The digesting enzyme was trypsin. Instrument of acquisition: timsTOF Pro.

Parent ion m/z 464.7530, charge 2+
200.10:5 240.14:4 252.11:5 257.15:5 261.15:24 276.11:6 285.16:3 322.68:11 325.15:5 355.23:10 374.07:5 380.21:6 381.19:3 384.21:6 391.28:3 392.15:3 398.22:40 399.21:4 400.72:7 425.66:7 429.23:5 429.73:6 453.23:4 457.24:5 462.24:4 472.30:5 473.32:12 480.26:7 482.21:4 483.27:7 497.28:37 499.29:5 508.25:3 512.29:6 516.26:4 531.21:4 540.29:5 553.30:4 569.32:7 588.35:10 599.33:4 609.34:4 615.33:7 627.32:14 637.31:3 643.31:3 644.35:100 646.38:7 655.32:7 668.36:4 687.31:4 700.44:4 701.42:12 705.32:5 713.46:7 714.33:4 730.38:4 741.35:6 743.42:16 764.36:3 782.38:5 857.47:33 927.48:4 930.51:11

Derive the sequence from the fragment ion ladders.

Precursor (2+) at m/z 464.7530: neutral mass 927.491 Da.

y ions read from the C-terminal end; the starting point is water plus a proton (19.018):
y2 261.15: +242.13 = a gap that could be E + L/I, or K + N
y3 398.22: +137.07 = H
y4 497.28: +99.06 = V
y5 644.35: +147.07 = F
y6 743.42: +99.07 = V
y? 857.47: +114.05 = maybe N, or G + G
MH+ - last y ion: 71.03 = A

The b ladder begins at 1.007 (a proton) and is read from the N-terminus:
b? 285.16: +284.15 = a gap that could be Q + R
b? 668.36: +383.20 = an unread stretch
Between the last b ion and the whole peptide (MH+ - H2O): 242.13 = a gap that could be E + L/I, or K + N

What the steps support is A[114.05]VFVH[242.13]; they leave the rest open.

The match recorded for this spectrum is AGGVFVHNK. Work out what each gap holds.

GG weighs 114.043, for the gap of 114.05.
NK weighs 242.138, for the gap of 242.13.
The peptide's calculated mass is 927.493 Da.

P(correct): 0.99
Fragment ions: 252.11: internal HN, 261.15: y2, 285.16: b4, 322.68: y5(2+), 380.21: y3-H2O, 381.19: y3-NH3, 398.22: y3, 400.72: y7(2+), 429.23: y8(2+), 480.26: y4-NH3, 483.27: internal VFVH, 497.28: y4, 627.32: y5-NH3, 644.35: y5, 668.36: b7, 743.42: y6, 782.38: b8, 857.47: y8